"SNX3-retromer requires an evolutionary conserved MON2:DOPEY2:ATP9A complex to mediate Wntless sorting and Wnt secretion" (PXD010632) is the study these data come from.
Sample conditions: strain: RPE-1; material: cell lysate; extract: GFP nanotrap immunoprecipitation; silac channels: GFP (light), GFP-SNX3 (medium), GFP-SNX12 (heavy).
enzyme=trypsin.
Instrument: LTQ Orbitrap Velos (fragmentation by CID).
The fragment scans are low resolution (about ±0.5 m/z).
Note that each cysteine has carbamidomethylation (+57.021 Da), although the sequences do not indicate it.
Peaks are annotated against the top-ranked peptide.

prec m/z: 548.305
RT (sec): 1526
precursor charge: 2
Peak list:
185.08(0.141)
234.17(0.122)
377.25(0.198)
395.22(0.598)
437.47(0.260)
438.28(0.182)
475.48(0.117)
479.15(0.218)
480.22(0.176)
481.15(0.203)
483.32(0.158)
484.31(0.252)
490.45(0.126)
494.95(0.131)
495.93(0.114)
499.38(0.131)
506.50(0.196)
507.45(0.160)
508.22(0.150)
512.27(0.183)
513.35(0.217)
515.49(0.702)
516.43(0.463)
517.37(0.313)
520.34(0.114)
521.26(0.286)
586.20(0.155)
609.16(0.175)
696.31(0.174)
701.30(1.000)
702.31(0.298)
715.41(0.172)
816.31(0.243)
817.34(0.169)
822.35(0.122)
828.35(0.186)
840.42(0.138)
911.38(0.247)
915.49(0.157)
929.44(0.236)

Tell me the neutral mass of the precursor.
1094.595 Da [(m/z − 1.00728) × 2].

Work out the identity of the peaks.
ion	m/z
y(1)	185.08
y(5)	513.35
y(7)	701.30
y(8)	816.31
y(9)	929.44
b(3)	395.22
b(6)	696.31
b(8)	840.42
b(9)	911.38
b(4)-NH3	479.15
b(8)-H2O	822.35
b(7)^2+ or b(3)-H2O	377.25
y(7) M+1	702.31

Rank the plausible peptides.
* R[Label:13C(6)15N(4)]LDTSLGSAR[Label:13C(6)15N(4)]: 99%

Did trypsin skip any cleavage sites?
None were missed.